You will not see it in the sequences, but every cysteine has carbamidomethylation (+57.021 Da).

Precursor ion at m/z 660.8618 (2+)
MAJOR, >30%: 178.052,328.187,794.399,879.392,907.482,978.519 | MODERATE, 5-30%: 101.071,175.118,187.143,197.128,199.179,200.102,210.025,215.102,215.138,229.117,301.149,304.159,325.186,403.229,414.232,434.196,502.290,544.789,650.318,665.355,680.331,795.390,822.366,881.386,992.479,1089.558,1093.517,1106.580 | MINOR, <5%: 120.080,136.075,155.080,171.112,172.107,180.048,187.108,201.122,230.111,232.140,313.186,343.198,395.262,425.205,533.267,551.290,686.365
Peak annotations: 101.071: imm. Q, 136.075: imm. Y, 172.107: internal QA-CO, 175.118: y1, 187.143: a2, 197.128: b2-H2O, 200.102: internal QA, 201.122: internal VE-CO, 215.138: b2, 229.117: internal VE, 230.111: internal TQ, 301.149: internal TQA, 304.159: y2, 313.186: internal QAI, 325.186: b3-H2O, 343.198: b3, 403.229: y3, 414.232: b4, 502.290: y4, 544.789: y9-H2O++, 665.355: y5, 794.399: y6, 907.482: y7, 978.519: y8, 1089.558: y9-NH3, 1106.580: y9
Ranking:
* LTQAIEYVVER, 0.99
Calculated monoisotopic mass: 1319.7085 Da
Matched intensity: 49%
Backbone bonds with an ion: 9 of 10
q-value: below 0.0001
Protein match: Phosphoserine aminotransferase (serC, A0A9R0P6B8)
Position in protein: 362-372
Taxon: Amycolatopsis mediterranei
Observed mass: 1319.709 Da
Stretches of unproven order: L1-T2
Likely interfering peptide: VDLIGGDQAFER (2+, m/z 660.33): 215.102: b2, 328.187: b3, 650.318: y5, 822.366: y7, 879.392: y8, 992.479: y9

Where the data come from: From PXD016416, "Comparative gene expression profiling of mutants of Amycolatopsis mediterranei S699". Biological source: Amycolatopsis mediterranei S699. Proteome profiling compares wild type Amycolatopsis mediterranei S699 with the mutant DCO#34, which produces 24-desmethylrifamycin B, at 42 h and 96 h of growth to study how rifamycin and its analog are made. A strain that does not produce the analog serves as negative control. Experimental condition: material: cells. Protease: trypsin. Note that the instrument was Q Exactive.